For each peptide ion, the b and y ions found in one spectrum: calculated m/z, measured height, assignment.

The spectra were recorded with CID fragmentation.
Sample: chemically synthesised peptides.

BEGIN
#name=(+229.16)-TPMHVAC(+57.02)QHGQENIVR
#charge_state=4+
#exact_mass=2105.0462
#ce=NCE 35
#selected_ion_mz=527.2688
{175.119, 3} = y1+
{274.187, 3} = y2+
{331.218, 5} = b1+
{348.689, 49} = b4++
{387.271, 2} = y3+
{398.223, 16} = b5++
{408.222, 2} = y7++
{431.213, 12} = b9+++
{433.741, 9} = b6++
{450.220, 11} = b10+++
{470.902, 4} = y12+++
{476.752, 7} = y8++
{492.906, 9} = b11+++
{501.314, 11} = y4+
{513.757, 4} = b7++
{516.588, 20} = y13+++
{535.920, 4} = b12+++
{540.781, 1} = y9++
{559.311, 64} = b3+
{560.268, 19} = y14+++
{573.935, 20} = b13+++
{577.786, 11} = b8++
{592.619, 2} = y15+++
{611.629, 11} = b14+++
{620.796, 15} = y10++
{630.357, 12} = y5+
{644.652, 2} = b15+++
{646.315, 8} = b9++
{656.315, 100} = y11++
{674.826, 2} = b10++
{696.370, 10} = b4+
{705.849, 75} = y12++
{758.416, 6} = y6+
{774.378, 9} = y13++
{795.438, 1} = b5+
{803.377, 1} = b12++
{815.437, 21} = y7+
{860.398, 3} = b13++
{916.940, 2} = b14++
{952.496, 4} = y8+
END

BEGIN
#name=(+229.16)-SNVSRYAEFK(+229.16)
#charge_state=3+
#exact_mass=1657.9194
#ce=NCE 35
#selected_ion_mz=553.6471
{188.642, 4} = y1++
{262.176, 2} = y2++
{317.202, 5} = b1+
{376.276, 46} = y1+
{387.227, 54} = b5++
{431.245, 14} = b2+
{468.759, 9} = b6++
{504.277, 12} = b7++
{521.798, 12} = y6++
{523.344, 100} = y2+
{530.314, 39} = b3+
{565.314, 7} = y7++
{568.799, 46} = b8++
{614.848, 11} = y8++
{617.346, 16} = b4+
{642.333, 11} = b9++
{652.387, 55} = y3+
{671.869, 12} = y9++
{723.424, 36} = y4+
{886.487, 34} = y5+
{1136.590, 4} = b8+
END

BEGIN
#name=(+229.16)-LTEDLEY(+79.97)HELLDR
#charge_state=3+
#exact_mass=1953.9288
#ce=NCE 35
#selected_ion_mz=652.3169
{258.661, 1} = y4++
{290.146, 4} = y2+
{343.254, 8} = b1+
{391.711, 9} = y6++
{403.230, 7} = y3+
{444.302, 3} = b2+
{513.226, 29} = y7++
{516.314, 19} = y4+
{573.345, 14} = b3+
{577.748, 8} = y8++
{634.290, 100} = y9++
{645.357, 13} = y5+
{655.797, 4} = b8++
{688.371, 46} = b4+
{691.803, 8} = y10++
{720.318, 31} = b9++
{756.324, 3} = y11++
{776.860, 20} = b10++
{782.416, 20} = y6+
{801.456, 15} = b5+
{806.848, 6} = y12++
{833.402, 13} = b11++
{890.916, 28} = b12++
{930.498, 24} = b6+
{1025.445, 6} = y7+
{1154.488, 2} = y8+
{1173.528, 9} = b7+
END

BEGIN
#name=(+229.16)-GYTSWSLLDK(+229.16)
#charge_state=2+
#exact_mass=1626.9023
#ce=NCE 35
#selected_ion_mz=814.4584
{287.192, 6} = b1+
{376.276, 85} = y1+
{450.255, 15} = b2+
{491.303, 15} = y2+
{551.303, 14} = b3+
{604.387, 17} = y3+
{638.335, 22} = b4+
{717.471, 15} = y4+
{804.503, 23} = y5+
{824.414, 12} = b5+
{911.446, 21} = b6+
{990.582, 23} = y6+
{1024.530, 19} = b7+
{1077.614, 21} = y7+
{1137.614, 19} = b8+
{1178.662, 18} = y8+
{1252.641, 100} = b9+
{1341.725, 5} = y9+
END

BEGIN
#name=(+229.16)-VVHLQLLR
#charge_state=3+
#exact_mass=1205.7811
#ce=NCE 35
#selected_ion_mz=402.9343
{175.119, 22} = y1+
{283.187, 92} = b3++
{288.203, 11} = y2+
{321.719, 23} = y5++
{329.239, 10} = b1+
{339.729, 22} = b4++
{390.248, 12} = y6++
{428.307, 86} = b2+
{439.782, 3} = y7++
{460.300, 14} = b6++
{516.842, 3} = b7++
{529.346, 100} = y4+
{565.366, 93} = b3+
{642.430, 49} = y5+
{678.450, 8} = b4+
END

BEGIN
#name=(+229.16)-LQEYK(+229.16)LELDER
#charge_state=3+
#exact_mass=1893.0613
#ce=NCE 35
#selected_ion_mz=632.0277
{304.162, 35} = y2+
{343.254, 1} = b1+
{532.273, 2} = y4+
{560.842, 3} = b5++
{566.332, 1} = y7++
{600.355, 5} = b3+
{617.384, 4} = b6++
{647.864, 3} = y8++
{681.905, 6} = b7++
{738.447, 4} = b8++
{774.399, 1} = y6+
{776.414, 2} = y10++
{795.961, 100} = b9++
{860.482, 7} = b10++
END

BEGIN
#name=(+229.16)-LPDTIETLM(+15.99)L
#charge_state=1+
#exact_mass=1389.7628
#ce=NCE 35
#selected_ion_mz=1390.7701
{493.269, 1} = y4+
{555.334, 36} = b3+
{622.312, 1} = y5+
{656.382, 14} = b4+
{769.466, 24} = b5+
{898.508, 43} = b6+
{999.556, 40} = b7+
{1048.523, 42} = y9+
{1112.640, 100} = b8+
{1259.675, 58} = b9+
END

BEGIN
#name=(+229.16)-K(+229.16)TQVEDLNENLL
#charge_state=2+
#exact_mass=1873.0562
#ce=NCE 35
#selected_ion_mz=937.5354
{580.340, 23} = b6++
{587.428, 3} = b1+
{636.882, 7} = b7++
{693.903, 10} = b8++
{758.425, 42} = b9++
{815.446, 100} = b10++
{816.534, 13} = b3+
{871.988, 65} = b11++
{915.603, 7} = b4+
{1044.645, 7} = b5+
{1159.672, 9} = b6+
{1272.756, 4} = b7+
{1386.799, 1} = b8+
{1515.842, 1} = b9+
END

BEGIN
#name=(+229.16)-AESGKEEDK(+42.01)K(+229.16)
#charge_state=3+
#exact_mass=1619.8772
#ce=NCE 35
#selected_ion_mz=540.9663
{188.642, 2} = y1++
{273.694, 15} = y2++
{301.207, 1} = b1+
{331.208, 19} = y3++
{351.703, 7} = b5++
{376.276, 100} = y1+
{395.729, 11} = y4++
{416.224, 15} = b6++
{430.250, 3} = b2+
{460.250, 9} = y5++
{480.745, 45} = b7++
{517.282, 17} = b3+
{524.298, 9} = y6++
{546.381, 52} = y2+
{574.303, 2} = b4+
{596.325, 3} = y8++
{623.312, 34} = b9++
{660.846, 4} = y9++
{661.408, 86} = y3+
{702.398, 28} = b5+
{790.451, 23} = y4+
{831.441, 15} = b6+
{919.493, 10} = y5+
{960.484, 7} = b7+
{1075.510, 2} = b8+
END

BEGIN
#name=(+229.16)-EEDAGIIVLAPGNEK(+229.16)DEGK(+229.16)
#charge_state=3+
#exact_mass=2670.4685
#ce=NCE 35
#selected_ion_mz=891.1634
{359.213, 5} = b1+
{376.276, 3} = y1+
{433.297, 14} = y2+
{488.255, 9} = b2+
{517.816, 12} = y5++
{562.340, 30} = y3+
{582.337, 4} = y6++
{603.282, 59} = b3+
{639.359, 5} = y7++
{667.869, 7} = y8++
{674.319, 11} = b4+
{677.367, 8} = y4+
{716.396, 100} = y9++
{731.341, 36} = b5+
{751.914, 49} = y10++
{808.456, 21} = y11++
{844.425, 87} = b6+
{857.991, 30} = y12++
{914.533, 16} = y13++
{957.509, 55} = b7+
{971.075, 6} = y14++
{998.062, 6} = b15++
{999.585, 14} = y15++
{1034.625, 32} = y5+
{1055.575, 39} = b16++
{1056.578, 55} = b8+
{1092.617, 10} = y17++
{1120.097, 18} = b17++
{1148.607, 5} = b18++
{1157.139, 9} = y18++
{1163.667, 3} = y6+
{1169.661, 34} = b9+
{1240.699, 37} = b10+
{1277.710, 8} = y7+
{1334.732, 8} = y8+
{1431.784, 67} = y9+
{1502.822, 12} = y10+
{1508.816, 2} = b13+
{1615.906, 6} = y11+
{1637.858, 2} = b14+
{1714.974, 2} = y12+
END

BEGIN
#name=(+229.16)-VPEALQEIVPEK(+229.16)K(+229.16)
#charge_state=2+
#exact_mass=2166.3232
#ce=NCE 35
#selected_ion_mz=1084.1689
{329.239, 8} = b1+
{376.276, 6} = y1+
{555.334, 7} = b3+
{626.371, 6} = b4+
{650.916, 1} = y7++
{714.945, 2} = y8++
{733.534, 15} = y2+
{739.455, 8} = b5+
{771.487, 2} = y9++
{807.006, 5} = y10++
{862.576, 3} = y3+
{867.514, 7} = b6+
{896.535, 4} = b12++
{920.053, 71} = y12++
{959.629, 100} = y4+
{996.556, 21} = b7+
{1058.697, 27} = y5+
{1109.640, 22} = b8+
{1171.781, 13} = y6+
{1208.709, 39} = b9+
{1300.824, 10} = y7+
{1428.883, 7} = y8+
{1434.804, 4} = b11+
{1541.967, 5} = y9+
{1613.004, 4} = y10+
{1792.062, 2} = b12+
{1839.099, 28} = y12+
END

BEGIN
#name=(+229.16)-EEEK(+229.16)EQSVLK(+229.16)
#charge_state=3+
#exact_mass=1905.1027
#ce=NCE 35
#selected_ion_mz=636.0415
{359.213, 10} = b1+
{376.276, 38} = y1+
{487.782, 44} = b4++
{488.255, 38} = b2+
{489.360, 44} = y2+
{552.303, 69} = b5++
{588.428, 20} = y3+
{616.332, 100} = b6++
{617.298, 48} = b3+
{645.413, 39} = y7++
{659.848, 39} = b7++
{675.460, 39} = y4+
{709.382, 30} = b8++
{709.935, 56} = y8++
{765.924, 43} = b9++
{774.456, 38} = y9++
{803.519, 31} = y5+
{932.561, 16} = y6+
{1103.599, 3} = b5+
{1231.657, 3} = b6+
{1417.757, 2} = b8+
END